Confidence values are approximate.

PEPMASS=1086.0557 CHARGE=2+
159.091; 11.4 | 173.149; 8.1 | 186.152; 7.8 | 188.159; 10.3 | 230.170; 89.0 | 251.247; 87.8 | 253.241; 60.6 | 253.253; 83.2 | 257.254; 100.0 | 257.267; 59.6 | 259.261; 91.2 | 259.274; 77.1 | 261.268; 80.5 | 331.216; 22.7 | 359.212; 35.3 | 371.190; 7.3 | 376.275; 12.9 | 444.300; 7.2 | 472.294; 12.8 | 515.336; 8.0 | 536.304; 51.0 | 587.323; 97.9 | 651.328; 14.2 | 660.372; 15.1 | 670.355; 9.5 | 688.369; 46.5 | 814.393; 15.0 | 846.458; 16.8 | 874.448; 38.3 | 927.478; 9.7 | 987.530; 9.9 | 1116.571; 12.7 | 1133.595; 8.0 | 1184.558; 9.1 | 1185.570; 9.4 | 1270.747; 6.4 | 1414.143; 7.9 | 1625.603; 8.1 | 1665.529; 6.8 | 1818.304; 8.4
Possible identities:
- [TMT6plex]-ELDTWIEQLYDC[Carbamidomethyl]K[TMT6plex]	firm
PTMs: a TMT 6/10/11-plex tag on the N-terminus, carbamidomethylation on C12 and a TMT 6/10/11-plex tag on K13; Molecular formula: C92[13C]8H153N19[15N]2O30S; Theoretical neutral mass: 2170.1022 Da; Mass error: -2.5 ppm; Protein match: Serine/threonine-protein phosphatase (MGAL_10B063881, A0A8B6HGT0); Location: 12-24; Taxon: Mytilus galloprovincialis; Order taken from the database: none
Explained peaks:
- 159.091: imm W
- 230.170: whole tag
- 331.216: a1+
- 359.212: b1+
- 371.190: internal IEQ
- 376.275: y1+
- 444.300: a2+
- 472.294: b2+
- 536.304: y2+
- 587.323: b3+
- 651.328: y3+
- 660.372: a4+
- 670.355: b4-H2O+
- 688.369: b4+
- 814.393: y4+
- 846.458: a5+
- 874.448: b5+
- 927.478: y5+
- 987.530: b6+
- 1116.571: b7+

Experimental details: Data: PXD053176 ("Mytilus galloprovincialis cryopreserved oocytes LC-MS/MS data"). Sample from Mytilus galloprovincialis. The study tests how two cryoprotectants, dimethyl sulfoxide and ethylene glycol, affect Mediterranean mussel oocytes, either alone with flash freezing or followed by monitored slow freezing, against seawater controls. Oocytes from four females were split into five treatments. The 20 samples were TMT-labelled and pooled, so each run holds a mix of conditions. Sample details: material: oocytes; multiplexed conditions: seawater control, DMSO 1.5 M, ethylene glycol 1.5 M, each cryoprotectant with flash freezing or monitored slow freezing; fraction: 5. Digestion of the proteins employed trypsin. The peptides were measured on LTQ Orbitrap Elite.